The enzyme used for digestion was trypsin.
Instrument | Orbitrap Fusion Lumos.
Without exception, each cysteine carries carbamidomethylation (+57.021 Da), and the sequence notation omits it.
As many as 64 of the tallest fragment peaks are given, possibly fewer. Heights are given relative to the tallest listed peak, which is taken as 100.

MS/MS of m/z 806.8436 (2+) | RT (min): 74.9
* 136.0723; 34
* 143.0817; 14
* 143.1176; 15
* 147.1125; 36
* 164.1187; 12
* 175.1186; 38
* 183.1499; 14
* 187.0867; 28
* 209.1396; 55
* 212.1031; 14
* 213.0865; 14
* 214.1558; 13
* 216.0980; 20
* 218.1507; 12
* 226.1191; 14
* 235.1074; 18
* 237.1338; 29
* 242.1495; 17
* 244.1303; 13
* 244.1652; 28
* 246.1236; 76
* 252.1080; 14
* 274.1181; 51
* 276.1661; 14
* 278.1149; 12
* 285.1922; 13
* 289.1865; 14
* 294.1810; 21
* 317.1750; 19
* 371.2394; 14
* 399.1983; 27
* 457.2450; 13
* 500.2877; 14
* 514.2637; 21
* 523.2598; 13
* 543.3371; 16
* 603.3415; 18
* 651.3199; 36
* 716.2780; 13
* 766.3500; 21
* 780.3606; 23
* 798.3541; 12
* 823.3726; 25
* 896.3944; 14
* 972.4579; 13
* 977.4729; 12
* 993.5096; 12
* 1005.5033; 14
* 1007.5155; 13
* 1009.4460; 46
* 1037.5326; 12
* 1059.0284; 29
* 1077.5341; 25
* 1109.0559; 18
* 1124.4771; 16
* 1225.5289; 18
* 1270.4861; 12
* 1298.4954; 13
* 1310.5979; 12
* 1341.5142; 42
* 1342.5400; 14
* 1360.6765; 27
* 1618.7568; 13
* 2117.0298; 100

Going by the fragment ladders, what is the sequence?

From precursor m/z 806.8436 and charge 2+, the neutral mass comes to 1611.673 Da.

Start at 19.018 (water plus a proton) and follow the y series from the C-terminus:
y1 147.1125: +128.0947 = K
y2 294.1810: +147.0685 = F
y3 457.2450: +163.0640 = Y
y4 514.2637: +57.0187 = G
y5 651.3199: +137.0562 = H
y6 766.3500: +115.0301 = D
y7 823.3726: +57.0226 = G
y8 1009.4460: +186.0734 = W
y9 1124.4771: +115.0311 = D
y10 1225.5289: +101.0518 = T
MH+ - last y ion: 387.15 = a stretch that the mass alone does not identify

From these steps alone: <gap 387.15>TDWGDHGYFK.

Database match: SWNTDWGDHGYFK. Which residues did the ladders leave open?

Gap 387.15 -> SWN (387.154)
Calculated mass 1611.674 Da; observed 1611.673 Da.

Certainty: 99%
Peaks accounted for:
246.1236 → a2+
274.1181 → b2+
1009.4460 → y8+
651.3199 → y5+
147.1125 → y1+
823.3726 → y7+
766.3500 → y6+
514.2637 → y4+
294.1810 → y2+
1225.5289 → y10+
1124.4771 → y9+
457.2450 → y3+